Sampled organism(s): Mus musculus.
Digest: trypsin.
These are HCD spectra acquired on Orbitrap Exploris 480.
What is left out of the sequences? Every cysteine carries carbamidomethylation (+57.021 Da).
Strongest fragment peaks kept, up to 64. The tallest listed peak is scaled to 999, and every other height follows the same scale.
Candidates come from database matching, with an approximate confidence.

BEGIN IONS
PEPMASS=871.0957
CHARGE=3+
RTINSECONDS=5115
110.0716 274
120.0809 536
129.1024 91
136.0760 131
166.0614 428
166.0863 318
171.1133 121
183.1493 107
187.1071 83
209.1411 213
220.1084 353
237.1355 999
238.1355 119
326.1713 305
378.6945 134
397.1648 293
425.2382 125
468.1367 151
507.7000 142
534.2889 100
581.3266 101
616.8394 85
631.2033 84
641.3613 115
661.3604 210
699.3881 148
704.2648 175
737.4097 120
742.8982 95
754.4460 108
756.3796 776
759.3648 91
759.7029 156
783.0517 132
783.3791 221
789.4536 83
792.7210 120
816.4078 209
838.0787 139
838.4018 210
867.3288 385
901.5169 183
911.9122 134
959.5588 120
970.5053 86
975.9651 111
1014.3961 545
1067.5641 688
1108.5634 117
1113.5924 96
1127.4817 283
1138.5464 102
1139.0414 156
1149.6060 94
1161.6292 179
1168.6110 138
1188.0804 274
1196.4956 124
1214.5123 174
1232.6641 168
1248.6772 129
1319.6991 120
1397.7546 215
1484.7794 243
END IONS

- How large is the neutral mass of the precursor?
  The m/z less the proton mass (1.00728), all multiplied by 3, is 2610.265 Da.

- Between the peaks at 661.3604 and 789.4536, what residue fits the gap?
  The two peaks differ by 128.0932; this matches lysine (K), residue mass 128.0950.

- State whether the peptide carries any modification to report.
  Negative.

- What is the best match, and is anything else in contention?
  VHCCFYFISPFGHGLKPLDVAF
Chance of being right: 0.99

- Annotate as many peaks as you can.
  110.07 (immonium H), 120.08 (immonium F), 136.08 (immonium Y), 166.09 (y1), 171.11 (int. GL), 209.14 (a2), 237.14 (b2), 326.17 (int. PLD), 397.16 (b3), 425.24 (int. PLDV), 468.14 (int. CCF), 507.70 (b7++), 631.20 (int. CCFY), 661.36 (y6), 699.39 (y13++), 704.26 (b5), 742.90 (y14++), 789.45 (y7), 867.33 (b6), 911.91 (b15++), 959.56 (y9), 975.97 (b16++), 1014.40 (b7), 1127.48 (b8), 1138.55 (b19++), 1139.04 (b19++ isotope), 1188.08 (b20++), 1196.50 (b9-H2O), 1214.51 (b9), 1397.75 (y13), 1484.78 (y14)